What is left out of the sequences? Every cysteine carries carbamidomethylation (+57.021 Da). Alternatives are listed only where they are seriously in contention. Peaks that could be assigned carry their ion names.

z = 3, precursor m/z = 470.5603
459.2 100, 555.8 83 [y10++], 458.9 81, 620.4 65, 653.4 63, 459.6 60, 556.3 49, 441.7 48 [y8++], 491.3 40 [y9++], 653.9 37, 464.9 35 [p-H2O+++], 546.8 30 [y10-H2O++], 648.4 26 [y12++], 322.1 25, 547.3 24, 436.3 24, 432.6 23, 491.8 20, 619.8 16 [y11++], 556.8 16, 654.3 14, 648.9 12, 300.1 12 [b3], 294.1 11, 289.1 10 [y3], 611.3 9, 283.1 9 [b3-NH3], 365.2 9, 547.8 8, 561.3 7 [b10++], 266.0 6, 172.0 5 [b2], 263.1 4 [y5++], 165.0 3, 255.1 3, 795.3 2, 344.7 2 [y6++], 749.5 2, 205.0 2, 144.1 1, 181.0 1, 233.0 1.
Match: NGQEVGHYHVGGR
Conf.: 99%
Modified residues: none; Formula: C59H88N22O19; Mass error: -0.4 ppm; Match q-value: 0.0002; Taxon: Acidithiobacillus caldus; Measured neutral mass: 1408.659 Da

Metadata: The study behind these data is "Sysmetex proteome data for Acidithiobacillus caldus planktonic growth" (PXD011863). Sample: Acidithiobacillus caldus. Sample conditions: material: planktonic cells. Digest: trypsin. The experiment used LTQ Orbitrap Elite as its mass spectrometer. Fragment m/z values are accurate only to about 0.5.